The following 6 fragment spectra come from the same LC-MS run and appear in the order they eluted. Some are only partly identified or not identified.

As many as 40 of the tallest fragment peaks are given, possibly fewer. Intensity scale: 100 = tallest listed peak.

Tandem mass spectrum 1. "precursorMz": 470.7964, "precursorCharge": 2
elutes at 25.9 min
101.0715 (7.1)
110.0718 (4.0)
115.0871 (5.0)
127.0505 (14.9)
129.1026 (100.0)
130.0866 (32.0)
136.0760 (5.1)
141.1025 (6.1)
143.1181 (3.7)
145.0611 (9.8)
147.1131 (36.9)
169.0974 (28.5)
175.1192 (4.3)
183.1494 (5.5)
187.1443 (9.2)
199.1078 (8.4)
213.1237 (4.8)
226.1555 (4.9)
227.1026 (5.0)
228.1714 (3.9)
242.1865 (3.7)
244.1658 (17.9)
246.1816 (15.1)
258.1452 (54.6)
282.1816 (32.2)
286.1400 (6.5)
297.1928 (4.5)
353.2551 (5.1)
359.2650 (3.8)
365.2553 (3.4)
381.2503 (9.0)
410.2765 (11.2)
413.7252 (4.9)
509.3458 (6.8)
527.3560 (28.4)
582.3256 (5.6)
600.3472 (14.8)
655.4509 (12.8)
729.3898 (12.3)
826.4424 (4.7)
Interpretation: (cam)-DLKPAIVK, 65%; or D(cam)LKPAIVK, 5%
Peak labels (top candidate):
129.1026 → y1-18
130.0866 → y1-17
145.0611 → a1
147.1131 → y1
228.1714 → y2-18
246.1816 → y2
258.1452 → a2
282.1816 → PAI internal
286.1400 → b2
297.1928 → KPA internal
359.2650 → y3
381.2503 → PAIV internal
410.2765 → LKPA internal
527.3560 → y5
582.3256 → b5
655.4509 → y6

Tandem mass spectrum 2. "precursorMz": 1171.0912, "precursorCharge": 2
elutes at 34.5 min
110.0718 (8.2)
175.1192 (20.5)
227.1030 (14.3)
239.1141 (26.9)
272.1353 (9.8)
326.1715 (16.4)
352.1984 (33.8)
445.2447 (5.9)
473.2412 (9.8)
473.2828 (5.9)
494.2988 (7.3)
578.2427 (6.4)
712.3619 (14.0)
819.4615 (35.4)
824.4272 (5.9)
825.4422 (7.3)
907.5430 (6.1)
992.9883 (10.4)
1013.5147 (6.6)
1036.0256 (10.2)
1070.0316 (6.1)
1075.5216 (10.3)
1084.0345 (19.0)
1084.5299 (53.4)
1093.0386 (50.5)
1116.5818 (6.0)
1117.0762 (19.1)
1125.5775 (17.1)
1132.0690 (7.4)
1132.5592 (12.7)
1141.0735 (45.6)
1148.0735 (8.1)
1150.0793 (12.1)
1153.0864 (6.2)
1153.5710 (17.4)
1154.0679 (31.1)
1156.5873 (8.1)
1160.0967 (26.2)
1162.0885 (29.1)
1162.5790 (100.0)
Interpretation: LPESERLPC(cam)SENHLALALNR + a sodium ion in place of a proton (+21.982 Da) (site open), 40%
Peak labels:
110.0718 → immonium H
175.1192 → y1
272.1353 → y2-17
473.2828 → y4
578.2427 → b5
907.5430 → y8
992.9883 → y17-17^2
1075.5216 → b19-17^2
1084.0345 → b19^2
1162.0885 → parent-18^2
1162.5790 → parent-17^2

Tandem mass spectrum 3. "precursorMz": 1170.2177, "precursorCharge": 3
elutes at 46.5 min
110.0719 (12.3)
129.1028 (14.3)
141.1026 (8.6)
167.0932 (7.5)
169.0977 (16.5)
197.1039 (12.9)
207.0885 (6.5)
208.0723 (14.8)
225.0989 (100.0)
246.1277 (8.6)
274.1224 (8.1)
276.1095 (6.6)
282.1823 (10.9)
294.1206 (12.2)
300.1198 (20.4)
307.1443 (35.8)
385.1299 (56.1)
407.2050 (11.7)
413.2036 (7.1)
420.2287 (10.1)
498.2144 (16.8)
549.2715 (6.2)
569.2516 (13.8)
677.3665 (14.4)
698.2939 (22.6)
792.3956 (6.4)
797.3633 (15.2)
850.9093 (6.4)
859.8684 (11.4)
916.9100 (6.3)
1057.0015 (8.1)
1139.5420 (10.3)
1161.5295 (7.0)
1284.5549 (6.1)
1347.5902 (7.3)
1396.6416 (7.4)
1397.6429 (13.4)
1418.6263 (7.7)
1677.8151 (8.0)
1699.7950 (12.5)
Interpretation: SHC(cam)IAEVKEDDLPSDLPALAADFAEDKEIC(cam)K with a sodium ion in place of a proton (+21.982 Da); the site is not settled, 90%
Peak labels:
110.0719 → immonium H
129.1028 → y1-18
141.1026 → PA-28 internal
169.0977 → PA internal
197.1039 → a2
207.0885 → b2-18
225.0989 → b2
246.1277 → C(cam)I-28 internal
274.1224 → C(cam)I internal
282.1823 → LPA internal
307.1443 → y2
385.1299 → b3
413.2036 → DLPS internal
420.2287 → y3
498.2144 → b4
549.2715 → y4
569.2516 → b5
677.3665 → y5
698.2939 → b6
792.3956 → y6
797.3633 → b7
859.8684 → b15^2
1057.0015 → b19^2
1139.5420 → y9
1284.5549 → b11
1396.6416 → y12
1397.6429 → b12
1677.8151 → y15

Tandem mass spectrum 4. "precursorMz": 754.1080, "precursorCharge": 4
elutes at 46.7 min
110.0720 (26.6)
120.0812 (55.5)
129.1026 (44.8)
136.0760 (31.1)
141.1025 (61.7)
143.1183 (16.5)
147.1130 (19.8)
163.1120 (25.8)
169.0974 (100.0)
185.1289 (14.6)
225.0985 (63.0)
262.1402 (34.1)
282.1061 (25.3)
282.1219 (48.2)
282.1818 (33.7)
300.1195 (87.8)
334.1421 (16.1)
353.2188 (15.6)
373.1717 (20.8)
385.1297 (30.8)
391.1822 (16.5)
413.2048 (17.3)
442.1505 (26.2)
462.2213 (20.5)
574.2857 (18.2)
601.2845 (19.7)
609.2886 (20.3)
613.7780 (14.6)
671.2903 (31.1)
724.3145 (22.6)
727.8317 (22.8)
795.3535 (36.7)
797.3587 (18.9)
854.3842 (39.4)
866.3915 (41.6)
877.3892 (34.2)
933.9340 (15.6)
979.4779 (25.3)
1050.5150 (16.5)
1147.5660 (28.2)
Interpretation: SH(cam)C(cam)IAEVKEDDLPSDLPALAADFAEDK, 25%; or SHC(cam)IAE(cam)VKEDDLPSDLPALAADFAEDK, 15%; or SHC(cam)IAEVK(cam)EDDLPSDLPALAADFAEDK, 10%; or SHC(cam)IAEVKE(cam)DDLPSDLPALAADFAEDK, 10%
Peak labels (top candidate):
110.0720 → immonium H
120.0812 → immonium F
129.1026 → y1-18
141.1025 → PA-28 internal
147.1130 → y1
169.0974 → PA internal
185.1289 → IA internal
262.1402 → y2
282.1219 → b2
282.1818 → LPA internal
300.1195 → PSD internal
334.1421 → ADF internal
353.2188 → PALA internal
373.1717 → y3-18
391.1822 → y3
413.2048 → DLPS internal
442.1505 → b3
462.2213 → y4
574.2857 → y11^2
609.2886 → y5
613.7780 → b10^2
671.2903 → b11^2
724.3145 → y6
727.8317 → b12^2
795.3535 → y7
854.3842 → b7
866.3915 → y8
877.3892 → b15^2
933.9340 → b16^2
979.4779 → y9
1050.5150 → y10
1147.5660 → y11

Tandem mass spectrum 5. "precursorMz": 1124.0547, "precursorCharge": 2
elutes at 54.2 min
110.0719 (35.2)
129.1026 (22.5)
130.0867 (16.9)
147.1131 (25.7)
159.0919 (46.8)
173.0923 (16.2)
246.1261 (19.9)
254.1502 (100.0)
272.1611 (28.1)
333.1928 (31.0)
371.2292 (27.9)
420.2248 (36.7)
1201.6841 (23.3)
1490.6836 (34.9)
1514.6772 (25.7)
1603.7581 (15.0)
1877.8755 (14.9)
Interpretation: ATVVC(cam)LISDFSPSDLTVSWK with a sodium ion in place of a proton (+21.982 Da); the site is not settled, 40%
Peak labels:
129.1026 → y1-18
130.0867 → y1-17
147.1131 → y1
159.0919 → immonium W
173.0923 → b2
254.1502 → b3-18
272.1611 → b3
333.1928 → y2
371.2292 → b4
420.2248 → y3
1490.6836 → y13
1514.6772 → b14
1603.7581 → y14

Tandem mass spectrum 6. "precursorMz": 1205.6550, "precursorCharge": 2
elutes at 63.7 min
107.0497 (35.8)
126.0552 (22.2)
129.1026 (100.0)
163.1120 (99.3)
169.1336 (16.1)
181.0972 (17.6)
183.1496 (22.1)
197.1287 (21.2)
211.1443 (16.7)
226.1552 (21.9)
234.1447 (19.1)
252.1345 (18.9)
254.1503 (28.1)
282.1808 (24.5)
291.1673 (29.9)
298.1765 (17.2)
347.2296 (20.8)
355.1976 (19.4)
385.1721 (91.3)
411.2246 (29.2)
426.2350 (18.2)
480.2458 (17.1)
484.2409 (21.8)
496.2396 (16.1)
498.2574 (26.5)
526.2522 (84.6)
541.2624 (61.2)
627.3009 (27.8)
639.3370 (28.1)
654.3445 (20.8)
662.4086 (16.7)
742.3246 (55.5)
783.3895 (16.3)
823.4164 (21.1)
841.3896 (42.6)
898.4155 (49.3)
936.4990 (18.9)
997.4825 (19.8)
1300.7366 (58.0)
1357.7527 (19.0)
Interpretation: (cam)-VPTADLEDVLPLAEDITTILSK, 75%
Peak labels:
129.1026 → a1
226.1552 → a2
234.1447 → y2
254.1503 → b2
282.1808 → PLA internal
347.2296 → y3
355.1976 → b3
385.1721 → PTAD internal
411.2246 → PLAE internal
426.2350 → b4
498.2574 → PTADL internal
526.2522 → PLAED internal
541.2624 → b5
627.3009 → PTADLE internal
639.3370 → PLAEDI internal
654.3445 → b6
662.4086 → y6
783.3895 → b7
898.4155 → b8
997.4825 → b9
1300.7366 → y12

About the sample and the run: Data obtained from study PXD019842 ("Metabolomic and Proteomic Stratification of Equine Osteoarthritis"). Source organism: Equus caballus. Experimental condition: material: synovial fluid; extract: native (no depletion). Protease for the digest: trypsin. Instrument: Q Exactive.